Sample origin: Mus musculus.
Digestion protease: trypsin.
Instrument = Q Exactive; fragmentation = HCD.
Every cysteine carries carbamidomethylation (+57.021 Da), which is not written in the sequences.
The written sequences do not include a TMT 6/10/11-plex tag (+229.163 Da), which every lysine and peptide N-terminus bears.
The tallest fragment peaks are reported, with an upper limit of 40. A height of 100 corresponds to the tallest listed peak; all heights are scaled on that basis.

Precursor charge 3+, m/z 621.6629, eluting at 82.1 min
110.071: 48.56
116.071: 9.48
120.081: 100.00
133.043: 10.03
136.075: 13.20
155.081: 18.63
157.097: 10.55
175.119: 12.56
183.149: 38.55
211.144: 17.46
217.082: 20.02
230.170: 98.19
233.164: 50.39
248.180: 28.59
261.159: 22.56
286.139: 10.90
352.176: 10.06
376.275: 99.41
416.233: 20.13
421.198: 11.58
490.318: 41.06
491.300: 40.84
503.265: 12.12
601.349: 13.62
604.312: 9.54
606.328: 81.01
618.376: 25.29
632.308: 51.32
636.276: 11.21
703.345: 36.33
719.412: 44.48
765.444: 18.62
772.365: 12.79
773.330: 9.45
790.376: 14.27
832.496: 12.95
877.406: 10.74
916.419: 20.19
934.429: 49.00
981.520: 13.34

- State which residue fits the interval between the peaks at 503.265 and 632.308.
  The difference is 129.043, which corresponds to glutamate (E), residue mass 129.043.

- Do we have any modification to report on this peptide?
  None to report.

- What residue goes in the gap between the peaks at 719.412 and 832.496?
  The step is 113.084; leucine or isoleucine (L/I) has residue mass 113.084 and matches it.

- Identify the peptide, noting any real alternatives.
  1. ADSEASSGPLLDDK	confident

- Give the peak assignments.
  int(GP) (155.081); int(PL-CO) (183.149); int(PL) (211.144); int(SE) (217.082); whole tag (230.170); y1 (376.275); b2 (416.233); y2 (491.300); b3 (503.265); a4 (604.312); y3 (606.328); b4 (632.308); b5 (703.345); y4 (719.412); b6-H2O (772.365); b6 (790.376); y5 (832.496); b7 (877.406); b8-H2O (916.419); b8 (934.429)

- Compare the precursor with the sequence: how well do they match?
  The calculated m/z equals 621.6631; accordingly, the error equals -0.3 ppm.